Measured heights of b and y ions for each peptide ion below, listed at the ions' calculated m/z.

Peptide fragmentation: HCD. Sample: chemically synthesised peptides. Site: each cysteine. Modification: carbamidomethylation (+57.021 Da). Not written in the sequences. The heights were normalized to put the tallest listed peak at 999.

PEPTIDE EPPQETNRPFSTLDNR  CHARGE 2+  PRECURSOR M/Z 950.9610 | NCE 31
175.12	85	y1
227.10	18	b2
289.16	561	y2
404.19	13	y3
517.27	13	y4
610.31	11	y10++
660.84	47	y11++
705.35	20	y6
796.35	10	b7
837.91	68	y14++
886.44	999	y15++
949.47	89	y8
952.45	14	b8
1283.60	10	b11
1612.76	181	b14
1726.80	15	b15

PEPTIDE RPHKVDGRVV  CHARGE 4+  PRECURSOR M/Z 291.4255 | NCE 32
118.09	117	y1
127.58	19	b2++
196.11	88	b3++
217.15	60	y2
245.14	21	b6+++
254.16	999	b2
260.16	136	b4++
309.70	105	b5++
316.18	110	b8+++
367.21	21	b6++
373.26	35	y3
391.22	300	b3
395.72	41	b7++
430.28	705	y4
519.32	123	b4
545.30	151	y5
618.38	16	b5
644.37	81	y6
772.47	26	y7

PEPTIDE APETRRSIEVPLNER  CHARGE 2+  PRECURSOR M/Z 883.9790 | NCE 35
169.10	37	b2
175.12	999	y1
298.14	37	b3
304.16	129	y2
399.19	19	b4
418.20	38	y3
520.78	125	b9++
555.29	209	b5
570.31	48	b10++
606.84	118	y10++
628.34	380	y5
675.38	30	b12++
684.89	169	y11++
711.39	120	b6
727.41	634	y6
732.40	132	b13++
735.41	726	y12++
796.92	694	b14++
799.93	76	y13++
848.46	28	y14++
856.45	87	y7
911.51	53	b8
969.54	106	y8
1040.55	152	b9
1056.57	395	y9
1139.62	66	b10
1212.67	132	y10
1463.80	88	b13
1592.84	147	b14

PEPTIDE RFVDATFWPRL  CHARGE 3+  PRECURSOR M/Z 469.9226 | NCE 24
132.10	35	y1
193.13	64	y3++
259.64	10	b4++
286.17	71	y4++
288.20	20	y2
295.16	12	b5++
304.18	11	b2
345.68	48	b6++
359.71	75	y5++
385.26	999	y3
403.25	33	b3
512.26	26	b8++
518.27	190	b4
571.34	762	y4
589.31	351	b5
690.36	417	b6
718.40	367	y5
837.43	392	b7
890.49	5	y7
1023.50	15	b8

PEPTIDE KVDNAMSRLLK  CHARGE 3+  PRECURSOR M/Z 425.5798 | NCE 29
147.11	553	y1
187.14	99	y3++
228.17	49	b2
229.12	8	b4++
260.20	93	y2
264.64	7	b5++
308.71	24	y5++
343.20	53	b3
373.28	29	y3
374.23	56	y6++
409.75	53	y7++
451.73	221	b8++
457.24	88	b4
466.77	295	y8++
508.27	239	b9++
524.28	825	y9++
528.28	161	b5
564.81	250	b10++
573.82	999	y10++
616.41	530	y5
659.32	10	b6
747.45	292	y6
818.49	135	y7
902.45	42	b8
932.53	73	y8
1015.54	12	b9
1047.56	66	y9

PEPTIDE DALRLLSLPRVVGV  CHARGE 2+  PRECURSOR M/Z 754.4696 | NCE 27
175.11	9	y2
187.07	9	b2
274.18	21	y3
300.16	13	b3
456.26	48	b4
568.35	78	b10++
569.34	12	b5
604.90	20	y11++
617.89	34	b11++
626.40	58	y6
661.44	24	y12++
667.42	35	b12++
682.42	24	b6
695.93	31	b13++
696.96	999	y13++
739.48	37	y7
769.46	17	b7
826.51	51	y8
882.54	69	b8
939.60	46	y9
1052.68	48	y10

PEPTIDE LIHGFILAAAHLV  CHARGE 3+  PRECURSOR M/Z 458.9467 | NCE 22
118.09	11	y1
227.18	20	b2
231.17	11	y2
255.66	66	y5++
284.67	8	b5++
291.17	222	y6++
341.21	85	b6++
347.72	177	y7++
364.23	21	b3
368.23	91	y3
397.75	92	b7++
421.26	23	b4
433.27	53	b8++
439.27	220	y4
468.79	8	b9++
510.30	543	y5
568.32	249	b5
572.83	23	b11++
574.83	34	y11++
581.34	999	y6
629.38	11	b12++
681.41	951	b6
694.42	157	y7
794.49	213	b7
865.53	46	b8
1007.60	6	b10

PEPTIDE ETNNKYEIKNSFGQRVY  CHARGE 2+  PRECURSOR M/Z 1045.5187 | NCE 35
437.25	133	y3
459.18	98	b4
565.31	67	y4
622.33	368	y5
750.34	231	b6
752.38	105	y12++
769.40	197	y6
816.43	107	y13++
856.43	421	y7
873.45	174	y14++
879.38	147	b7
905.45	102	b15++
930.47	103	y15++
954.98	135	b16++
970.47	835	y8
981.00	82	y16++
992.47	79	b8
1098.57	999	y9
1211.65	716	y10
1340.70	976	y11
1503.76	991	y12
1631.85	77	y13
1745.90	68	y14